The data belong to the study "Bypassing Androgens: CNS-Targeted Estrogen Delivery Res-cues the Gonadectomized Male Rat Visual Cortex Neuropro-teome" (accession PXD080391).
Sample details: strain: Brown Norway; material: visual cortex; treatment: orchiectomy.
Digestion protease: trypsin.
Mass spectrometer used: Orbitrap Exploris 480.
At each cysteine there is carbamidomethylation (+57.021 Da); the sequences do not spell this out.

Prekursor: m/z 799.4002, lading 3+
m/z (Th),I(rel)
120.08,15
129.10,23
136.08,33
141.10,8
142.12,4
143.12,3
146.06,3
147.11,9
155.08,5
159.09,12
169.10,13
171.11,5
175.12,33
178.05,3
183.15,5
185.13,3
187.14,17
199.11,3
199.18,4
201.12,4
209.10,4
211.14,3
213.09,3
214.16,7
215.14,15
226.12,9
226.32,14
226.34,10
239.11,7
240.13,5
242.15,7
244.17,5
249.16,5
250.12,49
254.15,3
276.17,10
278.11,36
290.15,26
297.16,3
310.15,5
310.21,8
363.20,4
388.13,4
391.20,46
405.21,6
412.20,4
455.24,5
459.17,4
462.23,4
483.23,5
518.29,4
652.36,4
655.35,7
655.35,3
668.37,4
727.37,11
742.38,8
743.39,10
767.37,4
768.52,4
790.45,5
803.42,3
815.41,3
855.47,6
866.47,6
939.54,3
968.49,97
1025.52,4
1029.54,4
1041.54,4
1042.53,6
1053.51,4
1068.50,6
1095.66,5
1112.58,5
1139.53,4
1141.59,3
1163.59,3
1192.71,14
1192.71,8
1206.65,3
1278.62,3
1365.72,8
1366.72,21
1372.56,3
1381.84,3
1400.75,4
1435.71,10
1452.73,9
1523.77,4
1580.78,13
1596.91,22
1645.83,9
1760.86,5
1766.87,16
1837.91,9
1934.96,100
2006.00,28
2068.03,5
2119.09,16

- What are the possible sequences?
    NYLAPAWGAPWVINNPARDDR (99%)

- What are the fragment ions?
  immonium Y at 136.08, AP-CO internal at 141.10, immonium W at 159.09, AP internal at 169.10, y1 at 175.12, LA internal at 185.13, GAP internal at 226.12, APA internal at 240.13, a2 at 250.12, b2 at 278.11, y2 at 290.15, a3 at 363.20, b3 at 391.20, PAWG internal at 412.20, b4 at 462.23, PAWGA internal at 483.23, y9-NH3 at 1053.51, y12-NH3 at 1435.71, y12 at 1452.73, y13 at 1523.77, y14 at 1580.78, y15 at 1766.87, y16 at 1837.91, y17 at 1934.96, y18 at 2006.00, y19 at 2119.09
Likely interfering peptide: LTLYDIAHTPGVAADLSHIETR [z=3] - b2 at 215.14, y2 at 276.17, y3 at 405.21, y4 at 518.29, y5 at 655.35, y6 at 742.38, y7 at 855.47, y9 at 1041.54, y10 at 1112.58, y13 at 1365.72